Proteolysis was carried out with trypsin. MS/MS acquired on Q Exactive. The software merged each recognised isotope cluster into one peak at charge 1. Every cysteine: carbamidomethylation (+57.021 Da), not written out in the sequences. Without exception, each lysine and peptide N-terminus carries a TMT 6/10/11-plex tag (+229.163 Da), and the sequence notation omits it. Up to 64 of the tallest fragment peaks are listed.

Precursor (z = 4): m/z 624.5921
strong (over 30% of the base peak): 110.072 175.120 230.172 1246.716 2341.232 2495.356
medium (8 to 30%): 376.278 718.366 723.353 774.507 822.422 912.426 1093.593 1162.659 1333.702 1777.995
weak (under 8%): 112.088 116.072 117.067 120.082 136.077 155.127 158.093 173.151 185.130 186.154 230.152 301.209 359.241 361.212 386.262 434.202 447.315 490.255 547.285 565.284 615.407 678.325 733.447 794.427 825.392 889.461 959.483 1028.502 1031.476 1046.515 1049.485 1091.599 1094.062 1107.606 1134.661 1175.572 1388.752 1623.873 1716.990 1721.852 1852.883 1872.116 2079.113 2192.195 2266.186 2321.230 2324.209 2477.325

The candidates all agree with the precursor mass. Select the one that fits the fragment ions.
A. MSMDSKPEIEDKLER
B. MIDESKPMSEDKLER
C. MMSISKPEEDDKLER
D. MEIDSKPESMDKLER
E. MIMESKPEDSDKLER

Option D: MEIDSKPESMDKLER. The matched b and y ions number 7 for A, 11 for B, 7 for C, 14 for D and 8 for E.

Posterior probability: 0.99
Labelled peaks: {"112.088": "Imm-R-NH3", "158.093": "y1-NH3", "175.120": "y1", "230.172": "whole tag", "361.212": "b1", "490.255": "b2", "718.366": "b4", "774.507": "y4", "1107.606": "y7", "1134.661": "a6", "1162.659": "b6", "1333.702": "y9", "1388.752": "b8", "1721.852": "b11", "1777.995": "y11", "2079.113": "b12", "2192.195": "b13", "2321.230": "b14", "2495.356": "prec"}